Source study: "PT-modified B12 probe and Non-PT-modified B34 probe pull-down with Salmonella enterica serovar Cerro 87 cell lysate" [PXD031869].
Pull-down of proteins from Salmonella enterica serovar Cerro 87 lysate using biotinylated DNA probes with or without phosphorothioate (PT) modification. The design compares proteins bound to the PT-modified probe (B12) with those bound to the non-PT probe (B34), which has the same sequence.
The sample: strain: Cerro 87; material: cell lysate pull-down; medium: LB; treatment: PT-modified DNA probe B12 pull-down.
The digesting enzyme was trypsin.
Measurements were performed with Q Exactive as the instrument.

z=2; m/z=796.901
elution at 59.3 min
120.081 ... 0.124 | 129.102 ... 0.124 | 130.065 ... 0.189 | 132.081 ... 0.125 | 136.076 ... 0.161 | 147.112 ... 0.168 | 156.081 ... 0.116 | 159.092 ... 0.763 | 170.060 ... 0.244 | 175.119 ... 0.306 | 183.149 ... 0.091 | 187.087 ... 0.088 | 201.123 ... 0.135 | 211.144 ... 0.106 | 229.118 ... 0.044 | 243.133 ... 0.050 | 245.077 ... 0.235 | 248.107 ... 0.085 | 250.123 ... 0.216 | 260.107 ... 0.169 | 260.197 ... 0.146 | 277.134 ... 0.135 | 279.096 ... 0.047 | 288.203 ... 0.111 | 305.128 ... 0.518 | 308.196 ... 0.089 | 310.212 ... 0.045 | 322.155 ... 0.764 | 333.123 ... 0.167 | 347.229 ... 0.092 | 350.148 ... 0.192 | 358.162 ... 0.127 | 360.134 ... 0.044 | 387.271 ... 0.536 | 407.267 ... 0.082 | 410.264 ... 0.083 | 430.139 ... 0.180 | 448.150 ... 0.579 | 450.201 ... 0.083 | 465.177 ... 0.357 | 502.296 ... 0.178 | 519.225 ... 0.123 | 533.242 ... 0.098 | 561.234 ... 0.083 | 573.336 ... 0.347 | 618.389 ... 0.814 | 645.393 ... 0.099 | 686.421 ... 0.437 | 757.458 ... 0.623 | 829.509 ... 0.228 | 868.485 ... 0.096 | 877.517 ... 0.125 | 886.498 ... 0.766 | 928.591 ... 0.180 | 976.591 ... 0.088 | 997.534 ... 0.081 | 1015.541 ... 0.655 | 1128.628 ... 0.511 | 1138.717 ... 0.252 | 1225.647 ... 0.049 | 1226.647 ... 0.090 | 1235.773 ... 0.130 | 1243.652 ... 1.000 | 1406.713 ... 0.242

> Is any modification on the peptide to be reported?
No modification to report.

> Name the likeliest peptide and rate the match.
WYDLEEALADVIR (prob. 0.99)

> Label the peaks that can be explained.
  136.076 imm. Y
  159.092 imm. W
  175.119 y1
  201.123 int. DL-CO
  229.118 int. DL
  243.133 int. LE
  279.096 int. YD
  288.203 y2
  322.155 a2
  350.148 b2
  387.271 y3
  465.177 b3
  502.296 y4
  573.336 y5
  686.421 y6
  757.458 y7
  868.485 y8-H2O
  886.498 y8
  997.534 y9-H2O
  1015.541 y9
  1128.628 y10
  1225.647 y11-H2O
  1243.652 y11
  1406.713 y12
Probable second peptide in the scan: EDLPPLVALTANVLK/2 at m/z 796.96, with y1 147.112, b2 245.077, y2 260.197, b3 358.162, y6 645.393, y8 829.509, y11 1138.717, y12 1235.773